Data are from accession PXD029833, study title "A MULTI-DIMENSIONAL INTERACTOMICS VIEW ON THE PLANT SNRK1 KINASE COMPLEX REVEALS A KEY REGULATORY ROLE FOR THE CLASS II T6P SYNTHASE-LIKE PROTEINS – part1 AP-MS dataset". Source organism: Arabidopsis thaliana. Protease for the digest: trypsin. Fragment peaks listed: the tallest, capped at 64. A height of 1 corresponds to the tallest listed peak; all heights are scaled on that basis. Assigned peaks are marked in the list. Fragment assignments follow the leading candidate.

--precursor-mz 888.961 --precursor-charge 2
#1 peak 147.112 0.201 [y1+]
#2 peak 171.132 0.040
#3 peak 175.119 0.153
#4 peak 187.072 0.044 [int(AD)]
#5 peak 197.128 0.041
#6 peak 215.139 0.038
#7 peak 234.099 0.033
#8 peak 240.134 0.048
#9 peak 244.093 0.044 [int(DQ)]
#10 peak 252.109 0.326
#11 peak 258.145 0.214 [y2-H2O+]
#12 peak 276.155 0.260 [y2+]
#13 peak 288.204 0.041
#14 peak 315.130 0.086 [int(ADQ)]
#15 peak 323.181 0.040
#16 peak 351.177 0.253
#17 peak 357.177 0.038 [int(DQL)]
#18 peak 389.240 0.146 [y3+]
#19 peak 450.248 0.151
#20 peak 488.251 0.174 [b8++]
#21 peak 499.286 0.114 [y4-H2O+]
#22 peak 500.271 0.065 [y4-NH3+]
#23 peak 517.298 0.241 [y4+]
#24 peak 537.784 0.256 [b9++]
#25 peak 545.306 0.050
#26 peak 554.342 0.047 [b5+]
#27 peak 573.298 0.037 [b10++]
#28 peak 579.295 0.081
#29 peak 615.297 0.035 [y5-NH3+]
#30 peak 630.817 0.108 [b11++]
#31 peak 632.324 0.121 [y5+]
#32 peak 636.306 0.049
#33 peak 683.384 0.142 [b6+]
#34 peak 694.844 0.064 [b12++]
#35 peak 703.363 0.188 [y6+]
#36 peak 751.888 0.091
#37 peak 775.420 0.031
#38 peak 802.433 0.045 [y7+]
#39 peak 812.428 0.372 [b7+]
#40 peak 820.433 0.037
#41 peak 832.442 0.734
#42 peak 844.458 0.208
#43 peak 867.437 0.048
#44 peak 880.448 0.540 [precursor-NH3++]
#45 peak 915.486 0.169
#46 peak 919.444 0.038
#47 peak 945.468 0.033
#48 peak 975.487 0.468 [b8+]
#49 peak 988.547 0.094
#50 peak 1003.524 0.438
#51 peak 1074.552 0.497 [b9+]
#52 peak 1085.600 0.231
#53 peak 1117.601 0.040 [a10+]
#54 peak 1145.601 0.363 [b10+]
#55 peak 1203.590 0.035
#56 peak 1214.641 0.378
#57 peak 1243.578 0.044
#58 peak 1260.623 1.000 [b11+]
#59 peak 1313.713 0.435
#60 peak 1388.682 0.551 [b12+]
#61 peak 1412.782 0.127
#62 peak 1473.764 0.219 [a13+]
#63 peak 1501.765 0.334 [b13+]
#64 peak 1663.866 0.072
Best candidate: RVQGIEEYVADQLEK, firm
Chemical formula: C77H125N21O27 | Matched intensity: 61% | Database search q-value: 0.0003 | Measured neutral mass: 1775.907 Da | Specificity: one end was not made by the enzyme | Stretches of unproven order: R1-I5